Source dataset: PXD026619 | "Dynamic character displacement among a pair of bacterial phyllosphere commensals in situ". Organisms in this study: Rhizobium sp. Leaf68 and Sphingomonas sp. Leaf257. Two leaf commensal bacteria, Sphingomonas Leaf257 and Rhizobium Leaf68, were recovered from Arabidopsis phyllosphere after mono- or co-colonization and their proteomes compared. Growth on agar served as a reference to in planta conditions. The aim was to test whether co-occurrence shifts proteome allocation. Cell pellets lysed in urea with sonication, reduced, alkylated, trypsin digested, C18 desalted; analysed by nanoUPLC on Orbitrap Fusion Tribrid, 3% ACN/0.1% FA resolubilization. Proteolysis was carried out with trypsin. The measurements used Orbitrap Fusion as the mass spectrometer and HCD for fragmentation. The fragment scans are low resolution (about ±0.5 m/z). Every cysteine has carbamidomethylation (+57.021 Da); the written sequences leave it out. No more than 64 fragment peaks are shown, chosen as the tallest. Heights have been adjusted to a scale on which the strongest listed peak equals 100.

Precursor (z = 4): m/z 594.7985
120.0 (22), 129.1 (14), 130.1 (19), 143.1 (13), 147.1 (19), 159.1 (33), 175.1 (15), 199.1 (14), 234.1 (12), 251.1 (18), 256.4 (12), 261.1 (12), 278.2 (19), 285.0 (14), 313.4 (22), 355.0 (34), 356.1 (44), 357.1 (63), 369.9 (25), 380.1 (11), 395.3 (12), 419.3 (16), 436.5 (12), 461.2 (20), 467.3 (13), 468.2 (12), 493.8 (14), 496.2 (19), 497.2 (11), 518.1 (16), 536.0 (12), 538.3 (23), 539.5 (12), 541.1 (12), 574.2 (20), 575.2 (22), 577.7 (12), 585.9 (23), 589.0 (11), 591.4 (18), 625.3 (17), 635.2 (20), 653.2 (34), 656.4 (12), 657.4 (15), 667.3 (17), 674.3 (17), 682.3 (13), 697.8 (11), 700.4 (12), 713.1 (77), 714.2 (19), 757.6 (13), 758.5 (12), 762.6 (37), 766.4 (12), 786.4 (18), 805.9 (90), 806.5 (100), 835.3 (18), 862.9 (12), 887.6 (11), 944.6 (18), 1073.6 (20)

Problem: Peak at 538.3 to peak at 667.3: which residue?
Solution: A difference of 129.0 is observed; it matches glutamate (E), residue mass 129.0.

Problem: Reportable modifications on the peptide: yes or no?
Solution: Nope.

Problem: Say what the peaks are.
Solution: imm F 120.0 | y1-H2O 129.1 | y1-NH3 130.1 | y1 147.1 | imm W 159.1 | b2 251.1 | y2 278.2 | b3 380.1 | b4 467.3 | y4 538.3 | b5 653.2 | y10^2 656.4 | y5 667.3 | y11^2 713.1 | y12^2 762.6 | b6 766.4 | y13^2 805.9 | y14^2 862.9

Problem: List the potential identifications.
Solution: LHESWLSVLRPEFDEPYMK, 0.99

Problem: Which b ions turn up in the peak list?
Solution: b2, b3, b4, b5 and b6.